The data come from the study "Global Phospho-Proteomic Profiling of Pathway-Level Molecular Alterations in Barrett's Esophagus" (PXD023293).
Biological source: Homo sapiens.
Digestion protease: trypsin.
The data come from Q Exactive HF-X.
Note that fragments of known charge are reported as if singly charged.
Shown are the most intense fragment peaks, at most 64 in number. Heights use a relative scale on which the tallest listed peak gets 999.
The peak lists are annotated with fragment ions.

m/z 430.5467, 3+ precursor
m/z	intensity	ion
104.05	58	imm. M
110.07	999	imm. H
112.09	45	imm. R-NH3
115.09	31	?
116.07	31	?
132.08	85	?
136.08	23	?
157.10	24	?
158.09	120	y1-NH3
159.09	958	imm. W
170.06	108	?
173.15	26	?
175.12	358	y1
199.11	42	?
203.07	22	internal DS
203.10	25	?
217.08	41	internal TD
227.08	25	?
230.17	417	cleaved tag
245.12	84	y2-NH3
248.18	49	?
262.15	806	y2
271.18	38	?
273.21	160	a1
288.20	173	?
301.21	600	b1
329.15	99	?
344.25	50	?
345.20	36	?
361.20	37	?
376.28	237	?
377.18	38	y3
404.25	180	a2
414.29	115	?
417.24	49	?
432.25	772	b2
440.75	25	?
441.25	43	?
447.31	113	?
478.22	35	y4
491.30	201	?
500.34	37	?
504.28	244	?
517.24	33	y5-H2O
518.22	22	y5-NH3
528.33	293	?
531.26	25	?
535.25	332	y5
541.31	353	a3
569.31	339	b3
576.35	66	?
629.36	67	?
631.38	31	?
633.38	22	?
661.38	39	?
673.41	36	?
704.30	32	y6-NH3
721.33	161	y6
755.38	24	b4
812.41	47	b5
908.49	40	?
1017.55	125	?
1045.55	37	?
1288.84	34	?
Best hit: [TMT6plex]-AMHWGTDSR - 0.99
Monoisotopic mass: 1288.6185 Da; Precursor mass error: -0.2 ppm; Matched intensity: 72%; Backbone bonds with an ion: 8 of 8; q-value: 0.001; Stretches of unproven order: none